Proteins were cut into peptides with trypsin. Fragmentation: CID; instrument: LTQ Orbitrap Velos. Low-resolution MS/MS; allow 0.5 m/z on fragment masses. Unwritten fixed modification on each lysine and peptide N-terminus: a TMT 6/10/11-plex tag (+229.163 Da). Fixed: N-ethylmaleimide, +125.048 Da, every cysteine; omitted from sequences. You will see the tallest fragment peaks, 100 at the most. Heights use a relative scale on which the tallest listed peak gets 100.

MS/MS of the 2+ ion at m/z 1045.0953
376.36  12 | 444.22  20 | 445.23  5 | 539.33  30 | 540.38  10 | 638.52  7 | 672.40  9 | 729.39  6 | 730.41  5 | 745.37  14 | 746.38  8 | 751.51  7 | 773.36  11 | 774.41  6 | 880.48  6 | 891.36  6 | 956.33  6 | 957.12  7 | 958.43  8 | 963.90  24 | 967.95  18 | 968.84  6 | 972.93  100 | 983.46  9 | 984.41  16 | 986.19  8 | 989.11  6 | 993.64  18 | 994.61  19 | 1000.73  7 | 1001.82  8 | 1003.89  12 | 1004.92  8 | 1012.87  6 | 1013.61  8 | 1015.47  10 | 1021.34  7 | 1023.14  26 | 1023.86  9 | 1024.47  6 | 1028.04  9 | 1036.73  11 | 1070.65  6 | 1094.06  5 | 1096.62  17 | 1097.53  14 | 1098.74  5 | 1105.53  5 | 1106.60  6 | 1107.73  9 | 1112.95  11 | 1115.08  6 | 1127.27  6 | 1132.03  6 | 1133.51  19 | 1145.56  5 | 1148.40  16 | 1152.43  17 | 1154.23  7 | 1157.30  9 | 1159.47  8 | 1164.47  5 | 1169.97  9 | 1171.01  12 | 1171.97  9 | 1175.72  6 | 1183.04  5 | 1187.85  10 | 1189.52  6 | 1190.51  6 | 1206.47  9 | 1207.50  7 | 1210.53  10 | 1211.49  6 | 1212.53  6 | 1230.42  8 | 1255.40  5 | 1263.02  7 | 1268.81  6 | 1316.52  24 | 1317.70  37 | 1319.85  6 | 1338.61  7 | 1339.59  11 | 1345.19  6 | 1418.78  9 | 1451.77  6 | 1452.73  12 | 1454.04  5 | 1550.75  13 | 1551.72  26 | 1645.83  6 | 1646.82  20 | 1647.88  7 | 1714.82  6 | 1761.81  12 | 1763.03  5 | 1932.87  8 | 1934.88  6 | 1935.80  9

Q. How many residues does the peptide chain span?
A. 13 residues.

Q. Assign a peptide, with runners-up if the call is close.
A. VDCTPLLNQLVYK
P(correct): 99%
Alternative assignments: nothing close

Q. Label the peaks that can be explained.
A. 376.36 = y1; 539.33 = y2; 638.52 = y3; 751.51 = y4; 993.64 = y6; 1106.60 = y7; 1645.83 = y11; 444.22 = b2; 672.40 = b3; 773.36 = b4; 983.46 = b6; 1096.62 = b7; 1210.53 = b8; 1338.61 = b9; 1451.77 = b10; 1550.75 = b11; 745.37 = a4; 445.23 = b2 13C; 540.38 = y2 13C; 774.41 = b4 13C; 1097.53 = b7 13C; 1211.49 = b8 13C

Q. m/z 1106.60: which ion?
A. That's y7 at m/z 1106.60, in other words the last 7 residues (LNQLVYK), charge 1+.

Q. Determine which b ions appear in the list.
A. b2, b3, b4, b6, b7, b8, b9, b10 and b11.

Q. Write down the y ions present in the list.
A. y1, y2, y3, y4, y6, y7 and y11.